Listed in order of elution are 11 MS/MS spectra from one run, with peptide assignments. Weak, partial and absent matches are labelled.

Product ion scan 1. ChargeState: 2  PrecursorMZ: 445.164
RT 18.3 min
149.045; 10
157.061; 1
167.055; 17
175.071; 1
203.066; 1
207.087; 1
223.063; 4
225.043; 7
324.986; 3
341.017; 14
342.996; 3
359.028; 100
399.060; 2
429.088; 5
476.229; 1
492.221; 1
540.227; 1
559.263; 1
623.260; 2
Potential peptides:
#1 SDM(+15.99)SM(+15.99)MR 0.50
#2 SDM(+15.99)SMM(+15.99)R 0.40
The site of the modification is ambiguous.
Marked peaks, taking the likeliest candidate: a2 175.071, b2 203.066, y4-CH4SO 476.229, y4 540.227, y5-CH4SO 623.260

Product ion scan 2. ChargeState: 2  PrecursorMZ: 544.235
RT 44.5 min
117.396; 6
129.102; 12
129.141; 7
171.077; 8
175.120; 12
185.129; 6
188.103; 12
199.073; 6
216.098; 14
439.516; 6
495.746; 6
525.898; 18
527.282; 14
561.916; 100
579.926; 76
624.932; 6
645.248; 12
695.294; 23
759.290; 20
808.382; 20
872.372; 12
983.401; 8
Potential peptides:
#1 NTLNC(+57.02)M(+15.99)YR 0.90
Marked peaks: y1 175.120, a2 188.103, b2-NH3 199.073, b2 216.098, y4 645.248, y5-CH4SO 695.294, y5 759.290, y6-CH4SO 808.382, y6 872.372

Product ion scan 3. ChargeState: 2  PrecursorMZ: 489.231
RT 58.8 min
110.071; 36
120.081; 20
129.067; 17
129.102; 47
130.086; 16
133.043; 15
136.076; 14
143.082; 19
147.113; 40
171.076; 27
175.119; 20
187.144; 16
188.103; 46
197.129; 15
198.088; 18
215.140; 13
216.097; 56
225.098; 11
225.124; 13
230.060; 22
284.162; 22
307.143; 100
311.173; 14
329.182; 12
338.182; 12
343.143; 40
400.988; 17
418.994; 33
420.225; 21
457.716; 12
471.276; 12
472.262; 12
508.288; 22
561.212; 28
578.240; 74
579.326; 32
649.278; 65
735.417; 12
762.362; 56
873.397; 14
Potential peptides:
#1 NTIDDANSK 0.65
#2 another sequence or form 0.35
Marked peaks: y1-H2O 129.102, y1-NH3 130.086, y1 147.113, a2 188.103, b2-H2O 198.088, b2 216.097, b3-H2O 311.173, b3 329.182, y6 649.278, y7 762.362

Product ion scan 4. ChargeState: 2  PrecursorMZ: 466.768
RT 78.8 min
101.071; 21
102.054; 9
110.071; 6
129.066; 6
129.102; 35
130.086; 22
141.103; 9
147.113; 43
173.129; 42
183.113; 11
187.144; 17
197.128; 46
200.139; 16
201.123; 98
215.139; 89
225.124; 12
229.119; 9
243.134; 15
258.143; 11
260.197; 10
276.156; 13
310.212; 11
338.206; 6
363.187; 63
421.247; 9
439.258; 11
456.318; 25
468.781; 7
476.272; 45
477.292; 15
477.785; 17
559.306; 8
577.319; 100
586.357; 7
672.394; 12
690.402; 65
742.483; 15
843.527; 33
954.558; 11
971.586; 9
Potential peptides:
#1 ELLTLSEK 0.98
Marked peaks: a1 102.054, y1-H2O 129.102, y1-NH3 130.086, y1 147.113, int LS-CO 173.129, int LS-H2O 183.113, int LS 201.123, a2 215.139, b2-H2O 225.124, b2 243.134, y2-H2O 258.143, y2 276.156, b3-H2O 338.206, y3 363.187, b4-H2O 439.258, y4 476.272, y5-H2O 559.306, y5 577.319, y6-H2O 672.394, y6 690.402

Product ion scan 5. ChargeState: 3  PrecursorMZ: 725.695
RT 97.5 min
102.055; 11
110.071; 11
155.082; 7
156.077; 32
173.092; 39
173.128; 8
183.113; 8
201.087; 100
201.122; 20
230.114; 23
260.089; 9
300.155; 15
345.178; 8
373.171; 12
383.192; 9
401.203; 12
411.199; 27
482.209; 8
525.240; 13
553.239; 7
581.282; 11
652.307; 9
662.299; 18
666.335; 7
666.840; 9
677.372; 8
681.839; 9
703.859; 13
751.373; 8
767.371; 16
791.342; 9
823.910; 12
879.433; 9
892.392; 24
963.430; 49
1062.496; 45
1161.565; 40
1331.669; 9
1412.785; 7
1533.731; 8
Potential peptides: not identified

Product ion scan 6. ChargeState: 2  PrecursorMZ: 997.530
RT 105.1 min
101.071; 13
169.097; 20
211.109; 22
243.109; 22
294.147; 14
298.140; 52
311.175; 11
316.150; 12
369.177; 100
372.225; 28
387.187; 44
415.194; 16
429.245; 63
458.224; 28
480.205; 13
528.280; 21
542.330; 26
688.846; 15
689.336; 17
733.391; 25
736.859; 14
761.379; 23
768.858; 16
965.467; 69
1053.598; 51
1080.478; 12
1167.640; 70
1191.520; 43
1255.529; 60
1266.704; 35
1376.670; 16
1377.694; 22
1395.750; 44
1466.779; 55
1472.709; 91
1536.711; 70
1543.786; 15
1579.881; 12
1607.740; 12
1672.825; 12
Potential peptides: unidentified

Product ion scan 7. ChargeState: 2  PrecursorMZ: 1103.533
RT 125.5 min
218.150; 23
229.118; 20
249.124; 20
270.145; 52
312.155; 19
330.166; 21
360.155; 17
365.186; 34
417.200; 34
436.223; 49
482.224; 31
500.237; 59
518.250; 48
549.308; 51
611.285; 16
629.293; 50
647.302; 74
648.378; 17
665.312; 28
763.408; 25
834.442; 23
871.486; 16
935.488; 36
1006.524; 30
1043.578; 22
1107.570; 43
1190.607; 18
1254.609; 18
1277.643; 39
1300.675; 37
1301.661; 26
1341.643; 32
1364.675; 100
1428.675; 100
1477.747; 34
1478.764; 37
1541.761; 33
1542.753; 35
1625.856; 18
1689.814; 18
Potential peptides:
#1 STVETFISSM(+15.99)TATADVLAM(+15.99)AK 0.99
Marked peaks: y2 218.150, int VE 229.118, int TF 249.124, b3-H2O 270.145, int TVE-H2O 312.155, int TVE 330.166, y3 365.186, b4 417.200, y4 436.223, b5-H2O 500.237, b5 518.250, y5 549.308, b6-H2O 647.302, y6 648.378, b6 665.312, y7 763.408, y8 834.442, y9-CH4SO 871.486, y9 935.488, y10 1006.524, y11-CH4SO 1043.578, y11 1107.570, y12-CH4SO 1190.607, y12 1254.609, y13-CH4SO 1277.643, y13 1341.643, y14-CH4SO 1364.675, y14 1428.675, y15 1541.761, y15 13C 1542.753

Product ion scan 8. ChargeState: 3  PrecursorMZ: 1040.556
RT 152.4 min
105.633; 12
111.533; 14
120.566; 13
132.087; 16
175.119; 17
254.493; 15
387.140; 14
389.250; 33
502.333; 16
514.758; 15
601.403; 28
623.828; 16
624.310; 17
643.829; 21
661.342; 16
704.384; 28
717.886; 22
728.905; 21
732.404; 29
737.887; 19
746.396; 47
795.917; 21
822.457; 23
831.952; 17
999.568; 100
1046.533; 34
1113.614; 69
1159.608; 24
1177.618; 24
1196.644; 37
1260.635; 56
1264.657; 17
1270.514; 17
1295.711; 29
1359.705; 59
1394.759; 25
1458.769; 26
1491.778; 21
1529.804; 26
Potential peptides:
#1 DGPALHLTASTISGLGVAVVM(+15.99)NPWDVILTR 0.99
Marked peaks: y1 175.119, y3 389.250, y4 502.333, y5 601.403, b13-H2O²⁺ 623.828, b14²⁺ 661.342, b7 704.384, b15²⁺ 717.886, b16²⁺ 746.396, b17²⁺ 795.917, b18-H2O²⁺ 822.457, y8 999.568, b11-H2O 1046.533, y9 1113.614, b12-H2O 1159.608, b12 1177.618, y10-CH4SO 1196.644, y10 1260.635, b13 1264.657, y11-CH4SO 1295.711, y11 1359.705, y12 1458.769, b16 1491.778, y13 1529.804

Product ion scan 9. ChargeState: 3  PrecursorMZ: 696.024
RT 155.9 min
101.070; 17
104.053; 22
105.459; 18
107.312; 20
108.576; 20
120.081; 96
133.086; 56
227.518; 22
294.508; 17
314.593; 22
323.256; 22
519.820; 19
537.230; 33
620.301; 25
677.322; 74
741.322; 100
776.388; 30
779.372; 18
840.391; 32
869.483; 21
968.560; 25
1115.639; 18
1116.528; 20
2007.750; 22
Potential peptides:
#1 IGLGIWQTVFMVGFGDM(+15.99)AK 0.90
Marked peaks: imm Q 101.070, imm M 104.053, imm F 120.081, y5 537.230, y6-CH4SO 620.301, y7-CH4SO 677.322, y7 741.322, y8-CH4SO 776.388, y8 840.391, b8 869.483, b9 968.560, b10 1115.639

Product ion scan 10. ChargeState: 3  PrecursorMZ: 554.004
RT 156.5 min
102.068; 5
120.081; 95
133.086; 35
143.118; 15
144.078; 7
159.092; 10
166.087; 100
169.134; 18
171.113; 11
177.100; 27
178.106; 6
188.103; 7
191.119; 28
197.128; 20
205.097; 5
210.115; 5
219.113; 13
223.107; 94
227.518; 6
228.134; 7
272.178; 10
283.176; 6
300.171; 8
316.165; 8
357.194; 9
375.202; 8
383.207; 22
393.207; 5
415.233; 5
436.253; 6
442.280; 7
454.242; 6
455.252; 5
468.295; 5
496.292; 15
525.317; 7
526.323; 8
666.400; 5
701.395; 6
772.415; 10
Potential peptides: no peptide assigned

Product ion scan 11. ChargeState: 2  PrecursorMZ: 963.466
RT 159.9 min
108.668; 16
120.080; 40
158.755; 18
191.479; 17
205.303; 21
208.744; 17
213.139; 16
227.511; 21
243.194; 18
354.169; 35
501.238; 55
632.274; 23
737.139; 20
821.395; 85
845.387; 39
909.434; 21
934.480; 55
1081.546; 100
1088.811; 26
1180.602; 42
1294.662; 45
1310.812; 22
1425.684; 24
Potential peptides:
#1 (-17.03)-QIEFMNVFLGFEQANR 0.90
Marked peaks: imm F 120.080, b3 354.169, b4 501.238, b5 632.274, y7 821.395, b7 845.387, y8 934.480, y9 1081.546, y10 1180.602, y11 1294.662, y12 1425.684

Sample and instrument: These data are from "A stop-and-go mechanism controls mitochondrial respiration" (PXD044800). The material is from Saccharomyces cerevisiae. The study asks how assembly of respiratory complex IV and ATP synthase (complex V) is coordinated in yeast mitochondria, identifying the protein Mra1 as a brake on complex IV assembly. Mitochondria from wild-type and knockout yeast were analysed by complexome profiling (blue-native gel slices) and by differential label-free proteomics of triplicate mitochondrial preparations. Protein cleavage by trypsin. Note that the instrument was Orbitrap Exploris 480.